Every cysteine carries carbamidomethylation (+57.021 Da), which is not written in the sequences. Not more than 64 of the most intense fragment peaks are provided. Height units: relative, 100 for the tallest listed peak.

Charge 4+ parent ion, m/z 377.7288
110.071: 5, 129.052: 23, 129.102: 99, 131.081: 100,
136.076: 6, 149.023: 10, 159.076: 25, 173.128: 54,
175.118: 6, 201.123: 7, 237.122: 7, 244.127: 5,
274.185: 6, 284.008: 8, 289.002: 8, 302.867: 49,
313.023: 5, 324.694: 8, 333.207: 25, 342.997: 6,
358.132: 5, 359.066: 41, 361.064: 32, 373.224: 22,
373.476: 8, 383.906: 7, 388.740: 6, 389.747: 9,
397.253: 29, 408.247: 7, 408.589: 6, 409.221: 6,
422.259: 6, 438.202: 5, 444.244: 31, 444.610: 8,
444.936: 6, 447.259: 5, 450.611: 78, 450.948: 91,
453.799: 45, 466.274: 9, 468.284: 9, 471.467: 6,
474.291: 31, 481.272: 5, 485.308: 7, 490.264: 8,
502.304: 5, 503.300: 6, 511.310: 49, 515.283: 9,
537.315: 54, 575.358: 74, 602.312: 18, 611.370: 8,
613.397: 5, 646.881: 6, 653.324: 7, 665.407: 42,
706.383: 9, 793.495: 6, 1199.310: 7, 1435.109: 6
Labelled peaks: 466.274: y(3) +YRK, 537.315: y(4) +A, 665.407: y(5) +K, 333.207: y(5)(2+), 793.495: y(6) +K, 397.253: y(6)(2+), 453.799: y(7)(2+) +I, 302.867: y(7)(3+), 511.310: y(8)(2+) +D, 575.358: y(9)(2+) +K, 383.906: y(9)(3+), 450.611: y(11)(3+) +SI, 474.291: y(12)(3+) +A, 159.076: b(2) +SA, 602.312: b(6), 129.102: y(1)-18, 324.694: y(5)-17(2+), 388.740: y(6)-17(2+), 502.304: y(8)-18(2+), 131.081: a(2), 373.224: p-18(4+), 373.476: p-17(4+), 503.300: p(3+), 173.128: internal SI-28, 201.123: internal SI, 244.127: internal KD, 444.244: internal SIKD, 485.308: internal KDIK, 136.076: imm(Y), 450.948: y(11)(3+)+i
ID: SASIKDIKKAYRK, probability 99%
Monoisotopic mass: 1506.8882 Da | Error: -1.4 ppm | Intensity explained: 77% | Bonds covered: 9 of 12

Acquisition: Organism of origin: Homo sapiens. Protein digestion was performed with trypsin. Tandem mass spectra were obtained by HCD.